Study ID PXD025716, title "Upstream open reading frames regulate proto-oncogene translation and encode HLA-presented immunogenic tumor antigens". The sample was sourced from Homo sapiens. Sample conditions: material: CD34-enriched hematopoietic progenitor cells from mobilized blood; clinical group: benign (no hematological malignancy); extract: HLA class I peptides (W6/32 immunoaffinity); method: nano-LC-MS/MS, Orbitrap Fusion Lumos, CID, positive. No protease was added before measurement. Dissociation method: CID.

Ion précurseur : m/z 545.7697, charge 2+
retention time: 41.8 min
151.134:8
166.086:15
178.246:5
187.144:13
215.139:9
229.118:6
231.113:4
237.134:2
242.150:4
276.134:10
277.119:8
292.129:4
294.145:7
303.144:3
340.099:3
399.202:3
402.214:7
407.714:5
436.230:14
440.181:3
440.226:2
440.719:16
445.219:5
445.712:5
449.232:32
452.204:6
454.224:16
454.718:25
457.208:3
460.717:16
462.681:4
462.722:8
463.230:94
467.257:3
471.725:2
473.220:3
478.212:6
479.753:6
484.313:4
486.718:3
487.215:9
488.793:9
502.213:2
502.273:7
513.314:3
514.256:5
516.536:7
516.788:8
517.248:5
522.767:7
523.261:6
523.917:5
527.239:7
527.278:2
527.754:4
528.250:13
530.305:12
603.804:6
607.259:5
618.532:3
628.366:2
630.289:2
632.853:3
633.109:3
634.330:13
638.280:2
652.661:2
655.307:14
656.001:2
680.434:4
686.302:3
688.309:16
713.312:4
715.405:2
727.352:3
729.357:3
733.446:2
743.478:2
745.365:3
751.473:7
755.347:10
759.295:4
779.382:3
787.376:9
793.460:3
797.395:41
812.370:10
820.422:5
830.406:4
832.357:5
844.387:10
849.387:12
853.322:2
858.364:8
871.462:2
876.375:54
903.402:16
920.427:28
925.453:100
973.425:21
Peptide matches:
1) GIAGHPTYQF 0.99
Mods: none
Mass error: +0.5 ppm
Share of listed intensity explained: 48%
Protein: Dual specificity tyrosine-phosphorylation-regulated kinase 1A (DYRK1A, Q13627)
Position in protein: 713-722
Residues the ladder does not order: G1-I2, G4-H5, P6-T7
Matched peaks: 166.086 -> y1, 242.150 -> b3, 276.134 -> y2-H2O, 277.119 -> y2-NH3, 292.129 -> internal-YQ, 294.145 -> y2, 399.202 -> b8^2, 436.230 -> b5, 440.181 -> y3-NH3, 452.204 -> y8-NH3^2, 454.224 -> b9-H2O^2, 454.718 -> b9-NH3^2, 457.208 -> y3, 460.717 -> y8^2, 463.230 -> b9^2, 634.330 -> b7, 638.280 -> y5-NH3, 655.307 -> y5, 779.382 -> b8-H2O, 797.395 -> b8, 832.357 -> y7-NH3, 849.387 -> y7, 903.402 -> y8-NH3, 920.427 -> y8, 925.453 -> b9
Likely co-fragmented peptide: TLYDHVDEV/2 at m/z 545.76, with 215.139 -> b2, 630.289 -> b5, 713.312 -> y6, 729.357 -> b6, 844.387 -> b7, 876.375 -> y7, 973.425 -> b8